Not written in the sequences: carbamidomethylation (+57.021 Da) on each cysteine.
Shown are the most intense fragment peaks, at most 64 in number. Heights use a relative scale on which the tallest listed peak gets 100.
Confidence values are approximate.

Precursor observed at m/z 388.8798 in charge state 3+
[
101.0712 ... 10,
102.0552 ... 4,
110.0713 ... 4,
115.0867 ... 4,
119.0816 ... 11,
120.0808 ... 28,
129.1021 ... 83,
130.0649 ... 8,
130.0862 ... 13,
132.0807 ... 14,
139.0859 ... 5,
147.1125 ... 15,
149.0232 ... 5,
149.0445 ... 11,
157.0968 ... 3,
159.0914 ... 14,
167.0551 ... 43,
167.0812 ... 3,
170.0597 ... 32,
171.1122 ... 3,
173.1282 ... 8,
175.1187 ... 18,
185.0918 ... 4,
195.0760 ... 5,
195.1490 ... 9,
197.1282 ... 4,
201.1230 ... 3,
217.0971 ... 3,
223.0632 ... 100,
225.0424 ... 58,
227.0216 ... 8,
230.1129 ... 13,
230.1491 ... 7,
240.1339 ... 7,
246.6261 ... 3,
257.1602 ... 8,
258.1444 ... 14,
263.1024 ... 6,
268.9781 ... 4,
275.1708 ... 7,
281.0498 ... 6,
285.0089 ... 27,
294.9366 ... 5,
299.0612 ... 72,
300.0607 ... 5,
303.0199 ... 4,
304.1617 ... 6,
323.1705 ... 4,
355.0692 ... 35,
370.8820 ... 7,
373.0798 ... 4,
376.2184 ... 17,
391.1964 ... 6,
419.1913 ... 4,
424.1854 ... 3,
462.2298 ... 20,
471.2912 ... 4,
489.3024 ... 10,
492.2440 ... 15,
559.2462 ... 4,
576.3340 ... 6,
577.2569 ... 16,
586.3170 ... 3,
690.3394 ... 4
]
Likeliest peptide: TKFDPSLTQK, probability 99%
Modifications: none | Elemental formula: C52H85N13O17 | Backbone bonds with an ion: 7 of 9 | Protein match: Serpin family F member 2 (Serpinf2, A0A8I6AQI7) | Precursor neutral mass: 1163.618 Da | Order not fixed by the main ion series: T1-K2, F3-D4
Peak annotations: 147.11 y1+ | 275.17 y2+ | 376.22 y3+ | 489.30 y4+ | 576.33 y5+ | 230.15 b2+ | 492.24 b4+ | 246.63 b4++ | 129.10 y1-H2O+ | 130.09 y1-NH3+ | 257.16 y2-H2O+ | 258.14 y2-NH3+ | 471.29 y4-H2O+ | 101.07 imm(Q) | 120.08 imm(F)

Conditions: The sample was obtained from Rattus norvegicus. The proteins had been digested by trypsin.